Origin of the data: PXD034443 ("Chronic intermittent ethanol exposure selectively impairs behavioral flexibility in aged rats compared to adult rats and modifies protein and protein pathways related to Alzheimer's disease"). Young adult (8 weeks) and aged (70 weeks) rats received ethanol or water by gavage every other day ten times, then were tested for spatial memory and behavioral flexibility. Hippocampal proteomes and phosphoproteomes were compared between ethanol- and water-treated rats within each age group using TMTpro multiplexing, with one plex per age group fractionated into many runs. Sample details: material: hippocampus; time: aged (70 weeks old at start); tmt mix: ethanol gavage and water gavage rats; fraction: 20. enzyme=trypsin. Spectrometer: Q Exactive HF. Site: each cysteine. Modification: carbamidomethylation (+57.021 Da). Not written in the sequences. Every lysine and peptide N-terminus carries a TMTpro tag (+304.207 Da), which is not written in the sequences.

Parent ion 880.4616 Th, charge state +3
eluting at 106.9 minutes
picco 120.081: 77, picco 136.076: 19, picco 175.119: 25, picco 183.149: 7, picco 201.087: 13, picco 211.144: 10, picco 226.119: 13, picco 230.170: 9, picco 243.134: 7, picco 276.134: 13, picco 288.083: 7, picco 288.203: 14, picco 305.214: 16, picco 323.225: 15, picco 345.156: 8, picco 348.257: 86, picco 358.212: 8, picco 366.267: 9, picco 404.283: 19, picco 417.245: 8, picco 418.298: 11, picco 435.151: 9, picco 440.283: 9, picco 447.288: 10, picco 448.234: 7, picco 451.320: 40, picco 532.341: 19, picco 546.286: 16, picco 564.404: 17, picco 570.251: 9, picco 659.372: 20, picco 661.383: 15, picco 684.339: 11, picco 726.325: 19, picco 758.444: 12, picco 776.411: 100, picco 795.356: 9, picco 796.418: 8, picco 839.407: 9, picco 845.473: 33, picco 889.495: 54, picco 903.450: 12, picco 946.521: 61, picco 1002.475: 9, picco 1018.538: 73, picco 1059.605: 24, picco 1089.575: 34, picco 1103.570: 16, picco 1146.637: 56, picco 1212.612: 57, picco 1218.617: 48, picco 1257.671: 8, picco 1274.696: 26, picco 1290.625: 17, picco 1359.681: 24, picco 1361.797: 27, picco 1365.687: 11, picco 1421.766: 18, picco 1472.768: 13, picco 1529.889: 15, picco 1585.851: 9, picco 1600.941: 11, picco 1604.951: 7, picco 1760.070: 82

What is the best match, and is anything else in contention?
VQEDLEAEFQSLTSVLEELR
Posterior probability: 0.99

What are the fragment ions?
776.41: b4 | 120.08: imm F | 1018.54: b6 | 946.52: y8 | 1146.64: y10 | 889.50: b5 | 1218.62: b8 | 1089.58: b7 | 845.47: y7 | 1274.70: y11 | 175.12: y1 | 1059.61: y9 | 659.37: y5 | 404.28: b1 | 532.34: b2 | 1421.77: y12 | 305.21: whole tag | 546.29: y4 | 661.38: b3 | 288.20: y2 | 276.13: int(FQ) | 201.09: int(EA) | 758.44: y6 | 1365.69: b9 | 417.25: y3 | 1257.67: y11-17 | 243.13: int(LE)